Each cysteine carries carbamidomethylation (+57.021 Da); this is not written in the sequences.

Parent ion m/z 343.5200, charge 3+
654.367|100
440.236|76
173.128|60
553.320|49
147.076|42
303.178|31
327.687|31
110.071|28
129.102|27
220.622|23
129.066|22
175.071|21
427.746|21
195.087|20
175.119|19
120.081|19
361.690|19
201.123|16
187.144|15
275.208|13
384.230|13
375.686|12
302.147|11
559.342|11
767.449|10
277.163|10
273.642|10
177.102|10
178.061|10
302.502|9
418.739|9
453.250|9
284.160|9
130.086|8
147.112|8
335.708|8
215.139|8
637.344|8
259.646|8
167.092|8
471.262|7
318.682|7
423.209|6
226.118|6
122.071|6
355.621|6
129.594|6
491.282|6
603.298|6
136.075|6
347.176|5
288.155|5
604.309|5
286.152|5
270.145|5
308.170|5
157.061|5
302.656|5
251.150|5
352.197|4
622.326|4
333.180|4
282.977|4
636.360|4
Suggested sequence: SSSLTLHQR [0.99]
PTMs: none | Formula: C42H73N15O15 | Precursor error: -2.8 ppm | Explained intensity: 66% | Cleavages seen: 8 of 8 | Measured neutral mass: 1027.538 Da | Residues the ladder does not order: none
Fragment ions: {"110.07": "imm. H", "147.08": "a2", "157.06": "b2-H2O", "173.13": "internal-SL-CO", "175.07": "b2", "175.12": "y1", "187.14": "internal-LT-CO", "201.12": "internal-SL", "215.14": "internal-LT", "220.62": "y3 2+", "251.15": "internal-LH", "270.15": "internal-SSL-H2O", "277.16": "y4 2+", "286.15": "y2-NH3", "288.16": "internal-SSL", "303.18": "y2", "318.68": "y5-H2O 2+", "327.69": "y5 2+", "352.20": "internal-TLH", "384.23": "y6 2+", "418.74": "y7-H2O 2+", "423.21": "y3-NH3", "427.75": "y7 2+", "440.24": "y3", "471.26": "y8 2+", "553.32": "y4", "636.36": "y5-H2O", "637.34": "y5-NH3", "654.37": "y5", "767.45": "y6"}
Probably mixed in: GHLTHGFMTDKK, charge 4, m/z 343.68; its peaks: y1 147.11, b2 195.09, y2 275.21, b3 308.17, y4 491.28, b6 603.30, y5 622.33

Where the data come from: Origin (species): Homo sapiens. Method used for fragmentation: HCD.